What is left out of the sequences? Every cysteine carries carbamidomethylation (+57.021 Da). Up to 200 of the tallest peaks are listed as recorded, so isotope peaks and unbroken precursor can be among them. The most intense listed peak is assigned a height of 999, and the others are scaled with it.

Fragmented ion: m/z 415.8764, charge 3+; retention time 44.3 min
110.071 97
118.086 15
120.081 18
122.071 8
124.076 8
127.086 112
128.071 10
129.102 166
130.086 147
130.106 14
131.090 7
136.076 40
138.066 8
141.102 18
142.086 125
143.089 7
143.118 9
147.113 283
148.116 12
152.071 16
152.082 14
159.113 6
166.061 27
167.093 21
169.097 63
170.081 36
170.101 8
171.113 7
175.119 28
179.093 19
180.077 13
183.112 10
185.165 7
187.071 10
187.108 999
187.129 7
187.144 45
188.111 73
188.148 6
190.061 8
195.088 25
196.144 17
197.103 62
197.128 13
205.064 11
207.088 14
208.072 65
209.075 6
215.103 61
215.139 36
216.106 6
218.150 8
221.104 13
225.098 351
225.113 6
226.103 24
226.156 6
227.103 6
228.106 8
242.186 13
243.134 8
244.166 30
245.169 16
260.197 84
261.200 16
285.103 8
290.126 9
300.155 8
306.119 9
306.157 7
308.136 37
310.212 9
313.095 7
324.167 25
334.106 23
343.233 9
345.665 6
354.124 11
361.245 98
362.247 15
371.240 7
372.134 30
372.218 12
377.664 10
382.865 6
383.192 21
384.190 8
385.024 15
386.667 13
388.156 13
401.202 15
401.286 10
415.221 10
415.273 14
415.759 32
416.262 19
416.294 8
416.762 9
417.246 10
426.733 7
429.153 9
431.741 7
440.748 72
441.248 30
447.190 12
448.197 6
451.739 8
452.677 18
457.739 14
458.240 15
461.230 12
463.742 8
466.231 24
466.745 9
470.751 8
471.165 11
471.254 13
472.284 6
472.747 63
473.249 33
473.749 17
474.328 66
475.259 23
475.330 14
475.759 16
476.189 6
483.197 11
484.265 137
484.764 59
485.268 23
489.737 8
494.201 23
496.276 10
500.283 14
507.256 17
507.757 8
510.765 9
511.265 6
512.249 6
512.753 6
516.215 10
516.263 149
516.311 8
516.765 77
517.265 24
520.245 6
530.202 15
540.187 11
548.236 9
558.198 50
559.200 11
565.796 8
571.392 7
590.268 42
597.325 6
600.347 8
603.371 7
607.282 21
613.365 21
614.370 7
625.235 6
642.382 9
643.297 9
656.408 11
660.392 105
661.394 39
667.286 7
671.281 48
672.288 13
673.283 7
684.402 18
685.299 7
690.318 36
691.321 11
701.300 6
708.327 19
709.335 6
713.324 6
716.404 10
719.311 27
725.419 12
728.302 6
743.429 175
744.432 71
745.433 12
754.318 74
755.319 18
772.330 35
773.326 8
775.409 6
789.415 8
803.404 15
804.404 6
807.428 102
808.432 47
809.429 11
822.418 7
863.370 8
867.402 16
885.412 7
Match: DVSHM(+15.99)GEITIK
Confidence in the match: 99%
Chemical formula: C52H88N14O19S
Monoisotopic mass: 1244.6071 Da
Share of listed intensity explained: 67%
Cleavages seen: 10 of 10
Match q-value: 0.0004
Fragment annotation: 110.07 = H immonium, 129.10 = y1-H2O, 130.09 = y1-NH3, 130.11 = y1-H2O isotope, 131.09 = y1-NH3 isotope, 147.11 = y1, 148.12 = y1 isotope, 187.07 = int GE, 187.11 = a2, 187.14 = int IT-CO, 188.11 = a2 isotope, 188.15 = int IT-CO isotope, 197.10 = int SH-CO, 197.13 = int IT-H2O, 205.06 = int M(+15.99)G, 207.09 = int SH-H2O, 215.10 = b2, 215.14 = int IT, 216.11 = b2 isotope, 225.10 = int SH, 226.10 = int SH isotope, 242.19 = y2-H2O, 243.13 = int EI, 260.20 = y2, 261.20 = y2 isotope, 285.10 = int HM(+15.99), 300.16 = int GEI, 306.16 = int VSH-H2O, 324.17 = int VSH, 334.11 = int M(+15.99)GE, 343.23 = y3-H2O, 354.12 = int SHM(+15.99)-H2O, 361.25 = y3, 362.25 = y3 isotope, 372.13 = int SHM(+15.99), 401.20 = int GEIT, 429.15 = int SHM(+15.99)G, 440.75 = y8-CH4SO 2+, 441.25 = y8-CH4SO 2+ isotope, 447.19 = int M(+15.99)GEI, 448.20 = int M(+15.99)GEI isotope, 463.74 = y8-H2O 2+, 471.17 = int HM(+15.99)GE, 472.75 = y8 2+, 473.25 = y8 2+ isotope, 473.75 = y8 2+ 2nd isotope, 474.33 = y4, 475.33 = y4 isotope, 484.27 = y9-CH4SO 2+, 484.76 = y9-CH4SO 2+ isotope, 485.27 = y9-CH4SO 2+ 2nd isotope, 507.26 = y9-H2O 2+, 507.76 = y9-H2O 2+ isotope, 516.26 = y9 2+, 516.77 = y9 2+ isotope, 517.27 = y9 2+ 2nd isotope, 565.80 = y10 2+, 603.37 = y5, 625.24 = b6-H2O, 642.38 = y6-H2O, 660.39 = y6, 661.39 = y6 isotope, 743.43 = y7-CH4SO, 744.43 = y7-CH4SO isotope, 745.43 = y7-CH4SO 2nd isotope, 789.42 = y7-H2O, 807.43 = y7, 808.43 = y7 isotope, 809.43 = y7 2nd isotope

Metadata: Proteins were digested with trypsin. Recorded with HCD fragmentation (instrument: Orbitrap Exploris 480).